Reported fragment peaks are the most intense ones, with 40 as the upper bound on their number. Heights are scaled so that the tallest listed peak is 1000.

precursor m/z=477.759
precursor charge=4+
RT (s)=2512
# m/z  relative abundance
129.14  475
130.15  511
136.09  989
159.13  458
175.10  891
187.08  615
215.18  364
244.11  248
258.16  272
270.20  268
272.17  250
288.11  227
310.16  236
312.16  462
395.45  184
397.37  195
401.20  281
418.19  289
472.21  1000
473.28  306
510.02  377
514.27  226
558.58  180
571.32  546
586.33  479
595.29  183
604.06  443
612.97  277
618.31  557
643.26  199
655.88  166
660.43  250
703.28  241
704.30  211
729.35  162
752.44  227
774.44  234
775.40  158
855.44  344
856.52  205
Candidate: EKNTDHMRPDIVALLR (99%)
Intensity explained: 36% | Bonds covered: 9 of 15 | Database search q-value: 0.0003 | Protein: Unconventional myosin-IXa (MYO9A, B2RTY4) | Taxon: Homo sapiens | Order not fixed by the main ion series: E1-K2, T4-H6, M7-D10
Explained peaks:
mz,ion
175.10,y1
187.08,b3++
258.16,b2
270.20,y2-H2O
288.11,y2
395.45,y10+++
401.20,y3
472.21,y4
473.28,y4 iso1
571.32,y5
612.97,b10++
660.43,b11-H2O++

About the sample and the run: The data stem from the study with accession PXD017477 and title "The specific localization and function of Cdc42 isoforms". Sample origin: Homo sapiens. Experimental condition: strain: HEK; material: cell lysate; extract: GFP-Trap immunoprecipitation, on-bead trypsin/LysC digest; time: 2 days after transfection. Protease used: trypsin. Peptides were fragmented with HCD and the spectra were recorded on Orbitrap Fusion. The fragment scans are low resolution (about ±0.5 m/z).